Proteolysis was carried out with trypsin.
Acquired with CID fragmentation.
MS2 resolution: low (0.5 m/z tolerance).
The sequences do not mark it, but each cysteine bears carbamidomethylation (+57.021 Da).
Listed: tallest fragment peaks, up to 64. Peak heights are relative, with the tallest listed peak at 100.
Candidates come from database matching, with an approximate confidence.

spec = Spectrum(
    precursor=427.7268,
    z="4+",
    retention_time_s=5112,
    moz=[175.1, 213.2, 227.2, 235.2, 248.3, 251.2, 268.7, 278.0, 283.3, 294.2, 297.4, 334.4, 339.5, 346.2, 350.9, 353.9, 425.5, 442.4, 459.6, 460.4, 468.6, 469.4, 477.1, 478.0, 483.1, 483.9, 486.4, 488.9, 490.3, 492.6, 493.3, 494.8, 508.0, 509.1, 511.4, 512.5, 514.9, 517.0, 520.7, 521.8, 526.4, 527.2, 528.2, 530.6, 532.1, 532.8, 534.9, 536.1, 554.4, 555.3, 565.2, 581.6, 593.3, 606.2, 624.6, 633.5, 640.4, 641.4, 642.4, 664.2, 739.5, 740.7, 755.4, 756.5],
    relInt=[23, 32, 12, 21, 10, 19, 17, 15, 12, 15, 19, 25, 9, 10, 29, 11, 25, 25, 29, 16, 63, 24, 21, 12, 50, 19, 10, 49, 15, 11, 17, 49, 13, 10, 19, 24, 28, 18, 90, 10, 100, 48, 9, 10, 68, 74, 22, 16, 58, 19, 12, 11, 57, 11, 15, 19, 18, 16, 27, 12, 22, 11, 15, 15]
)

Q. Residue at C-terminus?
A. The residue is arginine (R).

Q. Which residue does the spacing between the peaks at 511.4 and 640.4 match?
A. The observed gap, 129.0, agrees with the residue mass of glutamate (E), 129.0.

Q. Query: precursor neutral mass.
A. M = (m/z − 1.00728) × 4 = 1706.878 Da.

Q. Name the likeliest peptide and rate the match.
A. ILHFEDQTGLEIHR
Probability: 99%

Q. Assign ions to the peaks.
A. 175.1: y1; 425.5: y3; 213.2: y3++; 554.4: y4; 534.9: y9++; 494.8: y12+++; 227.2: b2; 511.4: b4; 640.4: b5; 755.4: b6; 442.4: b7++; 642.4: b11++; 294.2: y2-H2O; 346.2: b3-H2O; 555.3: y4 isotope

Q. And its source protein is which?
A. L-aspartate oxidase (B9G79_03740, A0A1Z3N5J2, Bdellovibrio bacteriovorus), residues 127 to 140; number of other genes with the same peptide: 3.

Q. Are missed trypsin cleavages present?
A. The peptide contains none.